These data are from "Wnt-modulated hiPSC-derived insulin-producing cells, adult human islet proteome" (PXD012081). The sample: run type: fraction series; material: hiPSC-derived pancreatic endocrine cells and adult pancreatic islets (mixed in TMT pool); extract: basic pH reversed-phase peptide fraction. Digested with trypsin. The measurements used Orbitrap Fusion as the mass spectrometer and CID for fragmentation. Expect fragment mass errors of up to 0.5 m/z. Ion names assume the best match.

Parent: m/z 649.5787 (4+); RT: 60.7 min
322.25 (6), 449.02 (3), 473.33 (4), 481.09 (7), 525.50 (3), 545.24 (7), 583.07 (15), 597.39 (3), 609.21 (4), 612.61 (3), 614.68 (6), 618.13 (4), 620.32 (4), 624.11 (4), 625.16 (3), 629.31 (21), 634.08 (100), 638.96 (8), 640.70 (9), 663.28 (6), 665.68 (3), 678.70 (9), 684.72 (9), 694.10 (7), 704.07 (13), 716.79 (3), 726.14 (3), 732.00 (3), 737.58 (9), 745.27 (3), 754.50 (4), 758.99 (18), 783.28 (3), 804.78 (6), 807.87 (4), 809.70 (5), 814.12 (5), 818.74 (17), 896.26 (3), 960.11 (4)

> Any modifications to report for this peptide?
Yes. Present: a TMT 6/10/11-plex tag on the N-terminus, a TMT 6/10/11-plex tag on K5 and oxidation on M13.

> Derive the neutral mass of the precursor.
In daltons, 2594.286, from (m/z − 1.00728) × 4.

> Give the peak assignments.
y2 (322.25), y14³⁺ (684.72), b3 (545.24), b6²⁺ (583.07), b8²⁺ (704.07), b9²⁺ (754.50), b10²⁺ (818.74), b15³⁺ (758.99), y14-H2O³⁺ or y14-NH3³⁺ (678.70)

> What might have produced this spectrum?
[TMT6plex]-EADFK[TMT6plex]DLETQPHM[Oxidation]QEFR (0.99)